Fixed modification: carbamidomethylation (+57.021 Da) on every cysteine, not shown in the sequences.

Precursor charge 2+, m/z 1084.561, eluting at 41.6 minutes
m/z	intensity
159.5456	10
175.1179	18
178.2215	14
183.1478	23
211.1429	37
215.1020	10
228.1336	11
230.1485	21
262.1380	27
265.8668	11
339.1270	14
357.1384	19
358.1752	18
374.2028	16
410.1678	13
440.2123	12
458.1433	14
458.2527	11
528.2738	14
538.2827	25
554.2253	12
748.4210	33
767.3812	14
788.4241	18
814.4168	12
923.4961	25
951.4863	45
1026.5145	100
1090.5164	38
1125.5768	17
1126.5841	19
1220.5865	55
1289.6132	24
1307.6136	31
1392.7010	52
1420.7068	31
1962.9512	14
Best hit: RLEELFYPGDSIPLYLDK, 90%
Monoisotopic mass: 2167.1201 Da
Matched intensity: 47%
Bond coverage: 8 of 17
Source protein: UvrABC system protein C (uvrC, A5FM03)
Position in protein: 493-510
Measured neutral mass: 2167.107 Da
Residues whose order the peaks leave open: R1-E4, L5-F6, P8-D10, P13-L14, Y15-L16, D17-K18
Identified fragments: 1220.5865 (b10), 1392.7010 (a12), 951.4863 (b7), 748.4210 (y6), 1420.7068 (b12), 1307.6136 (b11), 262.1380 (y2), 923.4961 (a7), 538.2827 (y4), 1289.6132 (b11-H2O), 357.1384 (internal PGDS), 788.4241 (b6), 374.2028 (internal PLY), 528.2738 (b4)

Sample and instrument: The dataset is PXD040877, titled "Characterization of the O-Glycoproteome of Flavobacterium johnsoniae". The specimen is from Flavobacterium johnsoniae UW101. Conditions of this sample: strain: UW101; material: soluble fraction; extract: SDS-PAGE gel bands, trypsin digest. Digestion: trypsin. Spectra from Orbitrap Fusion Lumos.